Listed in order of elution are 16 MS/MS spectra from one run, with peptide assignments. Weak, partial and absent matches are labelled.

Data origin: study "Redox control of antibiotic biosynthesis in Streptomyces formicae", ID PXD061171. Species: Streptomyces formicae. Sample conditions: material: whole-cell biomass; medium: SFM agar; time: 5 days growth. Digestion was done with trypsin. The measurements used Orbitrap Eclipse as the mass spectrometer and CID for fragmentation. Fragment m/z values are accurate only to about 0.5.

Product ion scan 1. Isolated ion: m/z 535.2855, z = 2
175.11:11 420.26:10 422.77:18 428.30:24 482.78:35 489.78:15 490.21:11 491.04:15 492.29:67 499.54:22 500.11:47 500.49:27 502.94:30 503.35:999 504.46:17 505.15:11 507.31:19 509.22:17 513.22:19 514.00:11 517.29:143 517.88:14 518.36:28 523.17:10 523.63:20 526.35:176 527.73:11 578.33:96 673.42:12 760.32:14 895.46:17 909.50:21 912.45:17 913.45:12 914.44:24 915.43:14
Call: not identified
Observed mass: 1068.556 Da

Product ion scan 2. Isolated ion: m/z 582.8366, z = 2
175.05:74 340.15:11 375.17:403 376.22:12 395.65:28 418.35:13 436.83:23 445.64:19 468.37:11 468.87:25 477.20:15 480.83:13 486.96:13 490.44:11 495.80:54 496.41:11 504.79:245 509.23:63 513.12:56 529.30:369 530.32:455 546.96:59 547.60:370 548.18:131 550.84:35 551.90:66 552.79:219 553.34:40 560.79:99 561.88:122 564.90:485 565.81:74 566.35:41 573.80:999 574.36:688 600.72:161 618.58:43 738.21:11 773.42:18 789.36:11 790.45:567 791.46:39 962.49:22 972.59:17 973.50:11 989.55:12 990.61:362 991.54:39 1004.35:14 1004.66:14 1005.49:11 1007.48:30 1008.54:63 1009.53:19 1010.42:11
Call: [TMTpro]-LRTDAER 0.40
Observed mass: 1163.659 Da
What each peak is: y1 = 175.05; y3 = 375.17; y3 M+1 = 376.22; b6^2 = 495.80; precursor-18^2 = 573.80; b4 = 790.45; b4 M+1 = 791.46; a6 = 962.49; b6 = 990.61; b6 M+1 = 991.54

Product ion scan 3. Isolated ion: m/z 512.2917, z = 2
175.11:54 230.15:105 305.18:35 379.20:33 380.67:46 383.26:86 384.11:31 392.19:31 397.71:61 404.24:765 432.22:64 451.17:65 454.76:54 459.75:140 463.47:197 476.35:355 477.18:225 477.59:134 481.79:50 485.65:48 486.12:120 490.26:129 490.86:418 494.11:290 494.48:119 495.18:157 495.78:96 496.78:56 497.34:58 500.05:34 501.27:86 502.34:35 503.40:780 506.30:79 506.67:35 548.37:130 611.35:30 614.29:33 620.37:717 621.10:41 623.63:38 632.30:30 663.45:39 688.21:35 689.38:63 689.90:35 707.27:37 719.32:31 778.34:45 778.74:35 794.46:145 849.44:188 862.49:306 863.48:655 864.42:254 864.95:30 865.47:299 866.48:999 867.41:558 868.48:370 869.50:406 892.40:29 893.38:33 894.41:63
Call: [TMTpro]-SLDSAAR 0.45
Observed mass: 1022.569 Da
What each peak is: y1 = 175.11; b1 = 392.19; y4 = 404.24; y5-18 = 501.27; precursor-18^2 = 503.40; y6-18 = 614.29; b3 = 620.37; y6 = 632.30; b4-18 = 689.38; b4 = 707.27; b5 = 778.34; b6 = 849.44

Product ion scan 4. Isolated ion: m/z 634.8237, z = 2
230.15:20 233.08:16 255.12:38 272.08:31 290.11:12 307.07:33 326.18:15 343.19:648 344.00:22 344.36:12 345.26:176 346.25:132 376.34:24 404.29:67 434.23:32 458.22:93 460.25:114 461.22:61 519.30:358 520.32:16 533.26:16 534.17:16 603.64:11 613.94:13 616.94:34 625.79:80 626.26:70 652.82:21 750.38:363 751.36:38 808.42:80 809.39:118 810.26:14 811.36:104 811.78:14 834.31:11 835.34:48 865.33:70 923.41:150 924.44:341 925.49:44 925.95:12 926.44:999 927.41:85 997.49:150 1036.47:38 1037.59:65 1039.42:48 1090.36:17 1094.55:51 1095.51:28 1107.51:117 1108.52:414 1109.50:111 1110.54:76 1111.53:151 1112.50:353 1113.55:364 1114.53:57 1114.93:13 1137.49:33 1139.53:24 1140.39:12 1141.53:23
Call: no confident match
Observed mass: 1267.633 Da

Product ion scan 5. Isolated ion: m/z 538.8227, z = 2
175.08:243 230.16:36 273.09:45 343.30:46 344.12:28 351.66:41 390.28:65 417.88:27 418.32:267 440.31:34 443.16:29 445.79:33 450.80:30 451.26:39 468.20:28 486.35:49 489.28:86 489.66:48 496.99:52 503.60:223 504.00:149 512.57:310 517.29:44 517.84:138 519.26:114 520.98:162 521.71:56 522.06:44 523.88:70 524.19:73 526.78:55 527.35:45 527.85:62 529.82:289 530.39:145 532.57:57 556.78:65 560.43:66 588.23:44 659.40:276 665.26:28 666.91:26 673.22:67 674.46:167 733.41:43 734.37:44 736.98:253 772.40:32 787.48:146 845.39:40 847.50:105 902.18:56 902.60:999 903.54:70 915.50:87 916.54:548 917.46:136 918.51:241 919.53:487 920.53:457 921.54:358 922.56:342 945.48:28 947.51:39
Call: [TMTpro]-IAANIDR 0.80
Observed mass: 1075.631 Da
What each peak is: y1 = 175.08; y2-17 = 273.09; a1 = 390.28; b1 = 418.32; b2 = 489.28; y4 = 517.29; precursor-18^2 = 529.82; b3 = 560.43; y5 = 588.23; y6 = 659.40; b4 = 674.46; b5 = 787.48; b6 = 902.60; b6 M+1 = 903.54

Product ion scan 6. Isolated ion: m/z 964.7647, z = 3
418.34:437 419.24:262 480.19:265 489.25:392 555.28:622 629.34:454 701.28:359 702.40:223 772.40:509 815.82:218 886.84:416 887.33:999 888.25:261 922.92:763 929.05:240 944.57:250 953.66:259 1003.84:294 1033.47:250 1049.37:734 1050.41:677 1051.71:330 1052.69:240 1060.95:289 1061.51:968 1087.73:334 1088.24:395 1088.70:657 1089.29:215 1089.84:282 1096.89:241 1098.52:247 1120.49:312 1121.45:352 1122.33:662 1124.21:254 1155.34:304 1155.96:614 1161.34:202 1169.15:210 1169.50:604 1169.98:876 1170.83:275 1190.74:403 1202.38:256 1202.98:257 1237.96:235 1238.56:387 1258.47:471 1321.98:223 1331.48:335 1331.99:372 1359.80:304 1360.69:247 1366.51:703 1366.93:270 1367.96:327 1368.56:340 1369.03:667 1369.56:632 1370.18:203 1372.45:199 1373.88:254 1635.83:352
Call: unidentified
Observed mass: 2891.272 Da

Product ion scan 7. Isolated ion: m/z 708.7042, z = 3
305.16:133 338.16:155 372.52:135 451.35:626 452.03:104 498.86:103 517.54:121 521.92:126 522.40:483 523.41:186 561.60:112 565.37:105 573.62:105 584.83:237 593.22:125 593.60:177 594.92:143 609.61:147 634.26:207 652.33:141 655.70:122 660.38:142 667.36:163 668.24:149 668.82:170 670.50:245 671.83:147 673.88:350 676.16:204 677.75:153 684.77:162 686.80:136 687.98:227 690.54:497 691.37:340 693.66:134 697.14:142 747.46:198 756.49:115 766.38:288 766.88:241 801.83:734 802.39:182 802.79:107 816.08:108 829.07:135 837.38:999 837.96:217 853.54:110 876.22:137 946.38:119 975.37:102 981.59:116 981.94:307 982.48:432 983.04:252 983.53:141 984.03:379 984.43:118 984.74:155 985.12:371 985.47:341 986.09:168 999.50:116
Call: [TMTpro]-TPYEISDEEYAAK[TMTpro] 0.85
Mods: a TMTpro tag on the N-terminus and a TMTpro tag on K13; Formula: C83[13C]14H148N16[15N]4O32; Species: Streptomyces formicae; Observed mass: 2123.091 Da
What each peak is: y1 = 451.35; y2 = 522.40; y2 M+1 = 523.41; y7^2 = 565.37; y3 = 593.60; b9^2 = 684.77; y4 = 756.49; b10^2 = 766.38; b11^2 = 801.83; b12^2 = 837.38

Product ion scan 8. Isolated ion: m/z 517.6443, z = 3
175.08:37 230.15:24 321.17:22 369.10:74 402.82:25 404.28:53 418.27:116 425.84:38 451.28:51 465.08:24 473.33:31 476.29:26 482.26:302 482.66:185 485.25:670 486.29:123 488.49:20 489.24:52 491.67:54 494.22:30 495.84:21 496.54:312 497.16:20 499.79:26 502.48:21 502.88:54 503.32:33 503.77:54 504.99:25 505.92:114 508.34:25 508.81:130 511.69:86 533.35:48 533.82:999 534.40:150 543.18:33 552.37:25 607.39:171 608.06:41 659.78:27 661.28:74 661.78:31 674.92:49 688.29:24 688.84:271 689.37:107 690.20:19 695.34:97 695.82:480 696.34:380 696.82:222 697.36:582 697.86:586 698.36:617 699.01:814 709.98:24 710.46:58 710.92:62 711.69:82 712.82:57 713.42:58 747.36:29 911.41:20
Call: [TMTpro]-K[TMTpro]LTDFYR 0.80
Observed mass: 1549.911 Da
What each peak is: y1 = 175.08; y2-17 = 321.17; y3 = 485.25; y3 M+1 = 486.29; precursor-18^3 = 511.69; b4^2 = 533.82; b5^2 = 607.39; b6^2 = 688.84

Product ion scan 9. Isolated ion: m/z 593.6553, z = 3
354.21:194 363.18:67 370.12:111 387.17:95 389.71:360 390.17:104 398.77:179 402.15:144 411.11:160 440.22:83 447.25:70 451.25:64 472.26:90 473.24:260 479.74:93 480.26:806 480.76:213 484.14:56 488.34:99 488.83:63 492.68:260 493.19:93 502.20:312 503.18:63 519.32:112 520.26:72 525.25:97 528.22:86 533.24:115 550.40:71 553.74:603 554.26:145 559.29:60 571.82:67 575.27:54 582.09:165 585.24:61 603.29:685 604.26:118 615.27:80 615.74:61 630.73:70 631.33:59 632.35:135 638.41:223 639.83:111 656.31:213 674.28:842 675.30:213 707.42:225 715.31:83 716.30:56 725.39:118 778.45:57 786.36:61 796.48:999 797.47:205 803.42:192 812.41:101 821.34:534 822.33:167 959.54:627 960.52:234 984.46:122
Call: [TMTpro]-VDLPTYAFQHQR 0.45
Observed mass: 1777.944 Da
What each peak is: y3 = 440.22; b2 = 519.32; y4-18 = 550.40; y10^2 = 630.73; b3 = 632.35; y5 = 715.31; y6 = 786.36; b11^2 = 803.42; b5-18 = 812.41

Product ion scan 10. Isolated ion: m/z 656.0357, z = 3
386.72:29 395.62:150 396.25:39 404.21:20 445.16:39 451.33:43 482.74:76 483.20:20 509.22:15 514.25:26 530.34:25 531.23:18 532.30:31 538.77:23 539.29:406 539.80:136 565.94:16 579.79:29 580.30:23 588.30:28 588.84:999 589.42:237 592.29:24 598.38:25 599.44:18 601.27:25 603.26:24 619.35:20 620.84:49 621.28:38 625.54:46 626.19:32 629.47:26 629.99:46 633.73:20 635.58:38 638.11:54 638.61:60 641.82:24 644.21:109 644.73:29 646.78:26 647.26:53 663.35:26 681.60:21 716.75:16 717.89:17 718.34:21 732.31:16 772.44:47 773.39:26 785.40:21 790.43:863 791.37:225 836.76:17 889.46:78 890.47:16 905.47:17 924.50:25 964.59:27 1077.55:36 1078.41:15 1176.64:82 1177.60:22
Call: [TMTpro]-VTGTPGFLVPTGGTTTR 0.90
Mods: a TMTpro tag on the N-terminus; Formula: C81[13C]7H145N21[15N]2O27; Species: Streptomyces formicae; Observed mass: 1965.085 Da
What each peak is: y8^2 = 395.62; b8^2 = 539.29; b9^2 = 588.84; y6 = 592.29; y13-17^2 = 644.21; b4 = 663.35; y8 = 790.43; y8 M+1 = 791.37; y9 = 889.46; y9 M+1 = 890.47; b7 = 964.59; b8 = 1077.55; b8 M+1 = 1078.41; b9 = 1176.64; b9 M+1 = 1177.60

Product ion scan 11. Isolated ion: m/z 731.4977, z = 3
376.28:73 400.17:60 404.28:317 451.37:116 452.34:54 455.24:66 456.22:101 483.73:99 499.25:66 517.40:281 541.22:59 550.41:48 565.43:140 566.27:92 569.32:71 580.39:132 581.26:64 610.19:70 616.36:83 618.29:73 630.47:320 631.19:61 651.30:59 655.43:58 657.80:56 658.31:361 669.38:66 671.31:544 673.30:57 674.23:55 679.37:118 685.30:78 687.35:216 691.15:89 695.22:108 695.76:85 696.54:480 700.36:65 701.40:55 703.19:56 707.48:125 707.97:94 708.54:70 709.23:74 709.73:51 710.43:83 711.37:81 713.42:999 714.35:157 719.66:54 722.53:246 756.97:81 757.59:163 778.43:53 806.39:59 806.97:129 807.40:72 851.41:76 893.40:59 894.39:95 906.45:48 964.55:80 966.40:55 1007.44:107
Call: no peptide assigned
Observed mass: 2191.471 Da

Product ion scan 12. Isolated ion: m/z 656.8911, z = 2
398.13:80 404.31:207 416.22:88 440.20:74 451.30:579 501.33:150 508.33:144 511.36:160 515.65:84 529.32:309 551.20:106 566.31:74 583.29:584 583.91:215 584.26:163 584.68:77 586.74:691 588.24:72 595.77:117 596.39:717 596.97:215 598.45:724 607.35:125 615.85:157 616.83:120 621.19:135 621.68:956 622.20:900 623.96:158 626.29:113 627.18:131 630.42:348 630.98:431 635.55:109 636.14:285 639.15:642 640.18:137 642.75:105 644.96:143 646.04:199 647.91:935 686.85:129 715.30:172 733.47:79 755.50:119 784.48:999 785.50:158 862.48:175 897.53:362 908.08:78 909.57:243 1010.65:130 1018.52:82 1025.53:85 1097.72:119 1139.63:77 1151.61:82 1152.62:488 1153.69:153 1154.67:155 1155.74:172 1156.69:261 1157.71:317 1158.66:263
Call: no reliable match
Observed mass: 1311.768 Da

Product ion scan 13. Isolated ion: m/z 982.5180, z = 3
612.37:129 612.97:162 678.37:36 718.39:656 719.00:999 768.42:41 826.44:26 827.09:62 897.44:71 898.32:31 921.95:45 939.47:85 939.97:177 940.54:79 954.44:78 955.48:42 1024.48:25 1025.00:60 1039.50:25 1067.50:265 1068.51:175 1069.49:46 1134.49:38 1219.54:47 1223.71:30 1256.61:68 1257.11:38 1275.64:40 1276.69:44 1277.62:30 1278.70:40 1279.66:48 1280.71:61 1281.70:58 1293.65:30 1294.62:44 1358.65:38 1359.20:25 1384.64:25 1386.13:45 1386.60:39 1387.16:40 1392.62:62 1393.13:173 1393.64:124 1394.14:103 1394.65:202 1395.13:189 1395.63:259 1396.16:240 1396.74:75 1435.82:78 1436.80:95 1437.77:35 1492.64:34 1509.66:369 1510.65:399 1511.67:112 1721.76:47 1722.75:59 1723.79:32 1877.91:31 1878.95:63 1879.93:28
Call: no confident match
Observed mass: 2944.532 Da

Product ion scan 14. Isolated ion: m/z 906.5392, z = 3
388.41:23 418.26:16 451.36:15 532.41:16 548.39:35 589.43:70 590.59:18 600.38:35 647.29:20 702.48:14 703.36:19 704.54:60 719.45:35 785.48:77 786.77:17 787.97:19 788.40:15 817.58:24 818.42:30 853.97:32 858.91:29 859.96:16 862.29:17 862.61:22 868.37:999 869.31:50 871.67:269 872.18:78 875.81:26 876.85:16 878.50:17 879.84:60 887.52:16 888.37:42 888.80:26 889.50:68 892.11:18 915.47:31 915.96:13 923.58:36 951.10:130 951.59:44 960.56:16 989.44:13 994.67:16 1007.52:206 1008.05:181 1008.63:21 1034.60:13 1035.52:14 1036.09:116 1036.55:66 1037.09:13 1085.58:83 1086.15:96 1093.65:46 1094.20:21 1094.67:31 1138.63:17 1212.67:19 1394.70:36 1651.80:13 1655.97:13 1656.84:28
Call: no confident match
Observed mass: 2716.596 Da

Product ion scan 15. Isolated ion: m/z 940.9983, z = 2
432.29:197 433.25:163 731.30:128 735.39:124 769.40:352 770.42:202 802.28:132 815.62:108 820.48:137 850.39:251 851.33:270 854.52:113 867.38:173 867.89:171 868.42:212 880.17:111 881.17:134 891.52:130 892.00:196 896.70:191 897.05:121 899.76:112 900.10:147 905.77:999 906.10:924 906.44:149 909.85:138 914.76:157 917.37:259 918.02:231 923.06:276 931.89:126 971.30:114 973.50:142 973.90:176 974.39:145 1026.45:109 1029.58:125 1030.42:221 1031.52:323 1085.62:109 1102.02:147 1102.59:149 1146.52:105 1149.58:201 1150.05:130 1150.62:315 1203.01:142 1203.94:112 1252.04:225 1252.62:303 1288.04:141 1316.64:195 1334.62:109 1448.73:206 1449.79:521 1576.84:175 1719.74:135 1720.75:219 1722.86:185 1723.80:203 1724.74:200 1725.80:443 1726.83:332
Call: unidentified
Observed mass: 1879.982 Da

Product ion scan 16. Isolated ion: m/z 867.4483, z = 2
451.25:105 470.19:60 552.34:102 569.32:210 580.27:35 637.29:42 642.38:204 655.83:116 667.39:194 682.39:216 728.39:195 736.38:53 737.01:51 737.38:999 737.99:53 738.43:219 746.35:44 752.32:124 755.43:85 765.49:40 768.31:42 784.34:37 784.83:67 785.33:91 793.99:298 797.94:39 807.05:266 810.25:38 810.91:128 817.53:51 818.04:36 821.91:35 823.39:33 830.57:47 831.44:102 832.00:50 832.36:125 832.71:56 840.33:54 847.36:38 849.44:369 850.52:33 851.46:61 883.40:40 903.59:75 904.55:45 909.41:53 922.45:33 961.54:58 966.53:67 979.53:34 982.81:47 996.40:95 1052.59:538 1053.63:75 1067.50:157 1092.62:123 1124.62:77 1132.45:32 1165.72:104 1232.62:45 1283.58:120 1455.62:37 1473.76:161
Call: unidentified
Observed mass: 1732.882 Da